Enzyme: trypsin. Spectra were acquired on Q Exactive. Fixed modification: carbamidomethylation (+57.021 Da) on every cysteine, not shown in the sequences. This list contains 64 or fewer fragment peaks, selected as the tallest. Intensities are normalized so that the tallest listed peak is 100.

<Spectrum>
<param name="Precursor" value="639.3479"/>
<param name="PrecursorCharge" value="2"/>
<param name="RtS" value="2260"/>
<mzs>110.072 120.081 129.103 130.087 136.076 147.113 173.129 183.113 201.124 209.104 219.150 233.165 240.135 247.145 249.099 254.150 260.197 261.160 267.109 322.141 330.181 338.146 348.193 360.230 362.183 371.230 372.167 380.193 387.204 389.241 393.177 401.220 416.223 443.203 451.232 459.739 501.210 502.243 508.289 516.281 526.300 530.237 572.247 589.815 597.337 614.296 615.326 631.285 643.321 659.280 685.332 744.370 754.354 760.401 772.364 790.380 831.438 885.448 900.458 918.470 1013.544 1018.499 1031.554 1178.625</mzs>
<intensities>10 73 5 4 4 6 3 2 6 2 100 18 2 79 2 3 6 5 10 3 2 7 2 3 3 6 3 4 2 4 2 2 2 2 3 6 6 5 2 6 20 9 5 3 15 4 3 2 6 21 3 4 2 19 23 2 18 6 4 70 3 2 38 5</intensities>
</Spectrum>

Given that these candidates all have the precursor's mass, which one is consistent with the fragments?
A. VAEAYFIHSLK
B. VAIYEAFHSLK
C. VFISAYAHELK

C, VFISAYAHELK.

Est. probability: 99%
Assignments: y1 = 147.113; y2 = 260.197; y3 = 389.241; y4 = 526.300; y5 = 597.337; y6 = 760.401; y7 = 831.438; y7++ = 416.223; y8 = 918.470; y8++ = 459.739; y9 = 1031.554; y9++ = 516.281; y10 = 1178.625; y10++ = 589.815; b2 = 247.145; b3 = 360.230; b9 = 1018.499; y1-H2O = 129.103; y1-NH3 = 130.087; y3-H2O = 371.230; y4-H2O = 508.289; y8-H2O = 900.458; y9-H2O = 1013.544; a2 = 219.150; int. IS-CO = 173.129; int. IS-H2O = 183.113; int. IS = 201.124; int. AH = 209.104; int. FI-CO = 233.165; int. HE-H2O = 249.099; int. FI = 261.160; int. HE = 267.109; int. SAY = 322.141; int. FIS-H2O = 330.181; int. AHE = 338.146; int. FIS = 348.193; int. HEL-H2O = 362.183; int. YAH = 372.167; int. HEL = 380.193; int. SAYA = 393.177; int. AYAH = 443.203; int. AHEL = 451.232; int. YAHE = 501.210; imm H = 110.072; imm F = 120.081; imm Y = 136.076